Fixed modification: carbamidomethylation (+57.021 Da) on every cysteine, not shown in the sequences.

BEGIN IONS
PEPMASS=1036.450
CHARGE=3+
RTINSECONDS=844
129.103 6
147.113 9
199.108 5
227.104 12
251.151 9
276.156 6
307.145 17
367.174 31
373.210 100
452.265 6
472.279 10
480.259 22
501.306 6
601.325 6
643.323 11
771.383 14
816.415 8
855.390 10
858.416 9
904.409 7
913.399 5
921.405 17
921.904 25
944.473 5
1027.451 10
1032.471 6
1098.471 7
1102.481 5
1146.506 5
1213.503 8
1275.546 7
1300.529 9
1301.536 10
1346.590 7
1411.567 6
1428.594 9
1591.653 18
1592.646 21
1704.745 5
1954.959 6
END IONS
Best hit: KELEM(+15.99)EQQNEASEENNDQQSQEVPEK as its M+1 isotope
Est. probability: 60%
Alternatives: KELEM(+15.99)EQQNEASEEN(+0.98)NDQQSQEVPEK (confidence 15%); KELEM(+15.99)EQQNEASEENN(+0.98)DQQSQEVPEK (confidence 15%)
From protein: Histone-lysine N-methyltransferase SETD5 (SETD5, Q9C0A6)
Residues: 447-472
Peaks accounted for, taking the likeliest candidate: y3 at 373.210, y4 at 472.279, y1 at 147.113, y7 at 816.415, b7 at 904.409, b10 at 1275.546, b11 at 1346.590, b8 at 1032.471, y2 at 276.156, y5 at 601.325, y1-H2O at 129.103, b9 at 1146.506, y8 at 944.473

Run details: The sample under study is from Homo sapiens. Anti-FLAG immunoprecipitation of SETD5, SDS-PAGE band excision, in-gel tryptic digestion; nanoLC C18 on an Orbitrap Fusion Lumos with HCD and oxonium-ion-triggered EThcD, data-dependent acquisition. Experimental condition: strain: HEK293T; material: cells, anti-FLAG immunoprecipitate (SETD5 gel band); genotype: Flag-SETD5 and OGT overexpression; treatment: Thiamet-G (OGA inhibitor); extract: anti-FLAG immunoprecipitation, in-gel tryptic digest. Protease for the digest: trypsin. Spectra were acquired by HCD fragmentation; the instrument was Orbitrap Fusion Lumos.